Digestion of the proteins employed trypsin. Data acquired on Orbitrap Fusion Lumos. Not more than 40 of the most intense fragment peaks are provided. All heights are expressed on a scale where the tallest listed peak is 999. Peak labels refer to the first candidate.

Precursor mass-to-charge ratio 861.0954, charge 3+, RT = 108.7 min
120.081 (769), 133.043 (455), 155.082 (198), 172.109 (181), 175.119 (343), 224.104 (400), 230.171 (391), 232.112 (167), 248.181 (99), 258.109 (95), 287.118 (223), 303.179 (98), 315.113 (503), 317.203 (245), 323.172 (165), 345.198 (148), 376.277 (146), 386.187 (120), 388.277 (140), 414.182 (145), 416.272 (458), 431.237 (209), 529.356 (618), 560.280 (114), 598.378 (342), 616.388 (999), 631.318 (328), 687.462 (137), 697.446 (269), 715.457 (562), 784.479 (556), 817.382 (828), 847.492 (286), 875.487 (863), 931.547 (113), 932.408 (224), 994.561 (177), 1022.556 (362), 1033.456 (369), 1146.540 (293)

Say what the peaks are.
616.388	b4
875.487	b6
817.382	y7
120.081	F immonium
529.356	b3
715.457	b5
315.113	internal-PGC[Carbamidomethyl]
416.272	b2
133.043	C(cam) immonium
230.171	intact tag
1033.456	y9
1022.556	b7
175.119	y1
598.378	b4-H2O
631.318	y5
1146.540	y10
847.492	a6
697.446	b5-H2O
317.203	b1
932.408	y8
431.237	y3
155.082	internal-PG
994.561	a7
414.182	internal-PGC[Carbamidomethyl]V
388.277	a2
687.462	a5
560.280	y4
303.179	y2
258.109	internal-EQ

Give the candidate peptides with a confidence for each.
* [TMT6plex]-SVLSVC[Carbamidomethyl]FPGC[Carbamidomethyl]VLTN[Deamidated]GEAEQQR, probability 0.99

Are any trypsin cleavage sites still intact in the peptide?
The peptide contains none.

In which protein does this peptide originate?
Guanine nucleotide-binding protein subunit alpha-13 (Gna13, P27601), residues 9 to 29.